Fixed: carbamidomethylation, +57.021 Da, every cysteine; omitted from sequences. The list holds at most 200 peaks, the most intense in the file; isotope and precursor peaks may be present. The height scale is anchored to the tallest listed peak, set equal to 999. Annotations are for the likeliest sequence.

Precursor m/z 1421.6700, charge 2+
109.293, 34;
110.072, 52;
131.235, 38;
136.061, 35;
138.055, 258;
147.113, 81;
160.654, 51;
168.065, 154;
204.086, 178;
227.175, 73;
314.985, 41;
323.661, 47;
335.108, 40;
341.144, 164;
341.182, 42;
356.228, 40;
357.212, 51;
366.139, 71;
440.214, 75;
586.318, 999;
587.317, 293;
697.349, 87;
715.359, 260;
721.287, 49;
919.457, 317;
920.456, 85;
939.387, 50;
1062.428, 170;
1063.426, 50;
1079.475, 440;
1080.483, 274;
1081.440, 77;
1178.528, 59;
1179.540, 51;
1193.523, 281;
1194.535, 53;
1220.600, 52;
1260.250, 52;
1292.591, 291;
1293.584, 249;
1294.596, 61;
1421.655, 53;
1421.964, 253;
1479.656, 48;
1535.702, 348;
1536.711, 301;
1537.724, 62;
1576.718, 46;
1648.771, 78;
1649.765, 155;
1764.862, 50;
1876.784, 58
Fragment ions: 147.113 (y1); 227.175 (b2); 341.144 (internal PDQ); 356.228 (y3-H2O); 357.212 (y3-NH3); 440.214 (internal PDQV); 586.318 (y5); 587.317 (y5 iso1); 697.349 (y6-H2O); 715.359 (y6); 919.457 (y8); 920.456 (y8 iso1); 1062.428 (b10-H2O); 1063.426 (b10-H2O iso1); 1079.475 (y9); 1080.483 (y9 iso1); 1178.528 (y10); 1179.540 (y10 iso1); 1193.523 (b11); 1194.535 (b11 iso1); 1292.591 (y11); 1293.584 (y11 iso1); 1294.596 (y11 iso2); 1535.702 (y14); 1536.711 (y14 iso1); 1537.724 (y14 iso2); 1648.771 (y15); 1649.765 (y15 iso1)
Top hit: ILASSCCSSNILGSVNVCGFEPDQVK isolated at M+1
Reliability: fairly high
Molecular formula: C118H193N33O42S3
Backbone bonds with an ion: 10 of 25
Source protein: Outer dense fiber protein 1 (ODF1, Q14990)
Organism: Homo sapiens
Neutral mass: 2841.325 Da (M+1 peak)
Residues the ladder does not order: A3-I11, G13-V15, G19-F20, P22-V25

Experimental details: In terms of species, the sample is from Homo sapiens. Experimental condition: material: ejaculated spermatozoa. Protease for the digest: trypsin. Fragmentation = HCD.